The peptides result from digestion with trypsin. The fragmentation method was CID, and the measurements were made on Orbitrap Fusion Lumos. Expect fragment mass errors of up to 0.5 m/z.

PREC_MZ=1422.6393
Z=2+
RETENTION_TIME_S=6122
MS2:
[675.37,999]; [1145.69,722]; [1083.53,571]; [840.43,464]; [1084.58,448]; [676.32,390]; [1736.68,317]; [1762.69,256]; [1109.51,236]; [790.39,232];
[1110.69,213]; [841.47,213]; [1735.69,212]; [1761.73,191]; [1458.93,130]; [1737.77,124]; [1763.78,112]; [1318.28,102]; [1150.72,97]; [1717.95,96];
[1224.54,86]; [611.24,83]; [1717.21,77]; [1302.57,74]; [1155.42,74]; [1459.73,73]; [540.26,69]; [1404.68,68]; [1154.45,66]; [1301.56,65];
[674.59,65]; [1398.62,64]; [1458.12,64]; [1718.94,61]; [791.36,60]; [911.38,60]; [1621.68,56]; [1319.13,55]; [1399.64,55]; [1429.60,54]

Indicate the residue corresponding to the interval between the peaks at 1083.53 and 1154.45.
A gap of 70.92 fits alanine (A), residue mass 71.04.

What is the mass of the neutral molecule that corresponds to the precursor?
The neutral mass is 2843.264 Da, from (m/z − 1.00728) × 2.

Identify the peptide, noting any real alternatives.
[TMT6plex]-YFAGGDAGDAFDGFDFGDDPSDK[TMT6plex] (confidence 99%)

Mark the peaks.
{"y4": 675.37, "b9": 1083.53, "b6": 840.43, "b9 13C": 1084.58, "y4 13C": 676.32, "y14 13C": 1762.69, "y8": 1109.51, "y5": 790.39, "b6 13C": 841.47, "b15": 1735.69, "y14": 1761.73, "y9": 1224.54, "b3": 611.24, "b2": 540.26, "b10": 1154.45, "b11": 1301.56, "b12-H2O": 1398.62, "y5 13C": 791.36, "b7": 911.38, "b12-H2O 13C": 1399.64}

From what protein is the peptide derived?
Fibrinogen gamma chain (FGG, P02679), residues 306 to 328.

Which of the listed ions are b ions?
b2, b3, b6, b7, b9, b10, b11 and b15.

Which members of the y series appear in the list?
y4, y5, y8, y9 and y14.

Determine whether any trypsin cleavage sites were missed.
No, none.